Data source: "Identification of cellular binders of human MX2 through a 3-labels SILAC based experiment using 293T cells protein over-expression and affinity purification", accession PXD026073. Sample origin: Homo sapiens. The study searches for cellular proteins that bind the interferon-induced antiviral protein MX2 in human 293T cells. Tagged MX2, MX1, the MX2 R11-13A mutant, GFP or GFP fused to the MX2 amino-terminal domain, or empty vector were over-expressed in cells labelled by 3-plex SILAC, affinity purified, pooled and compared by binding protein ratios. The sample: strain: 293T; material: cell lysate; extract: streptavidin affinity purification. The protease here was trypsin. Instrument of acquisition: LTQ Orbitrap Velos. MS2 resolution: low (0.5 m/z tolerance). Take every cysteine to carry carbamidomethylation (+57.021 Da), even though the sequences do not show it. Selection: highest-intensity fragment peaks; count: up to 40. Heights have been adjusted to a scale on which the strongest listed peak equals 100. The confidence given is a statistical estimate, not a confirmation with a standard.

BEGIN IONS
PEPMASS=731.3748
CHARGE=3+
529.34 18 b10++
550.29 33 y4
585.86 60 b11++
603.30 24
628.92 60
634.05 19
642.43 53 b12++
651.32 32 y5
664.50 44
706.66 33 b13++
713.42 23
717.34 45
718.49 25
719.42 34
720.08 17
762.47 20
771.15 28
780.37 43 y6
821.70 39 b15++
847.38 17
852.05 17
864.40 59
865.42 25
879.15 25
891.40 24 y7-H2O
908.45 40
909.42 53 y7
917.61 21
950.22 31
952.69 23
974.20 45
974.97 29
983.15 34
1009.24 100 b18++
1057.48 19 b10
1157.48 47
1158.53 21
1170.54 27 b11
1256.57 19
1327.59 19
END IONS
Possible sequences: {"KSDLEANVEALIQ(deam)ETDFLR": "fair, 70%", "KSDLEANVEALIQETDFLR at M+1": "speculative, 25%"}
Observed mass: 2191.103 Da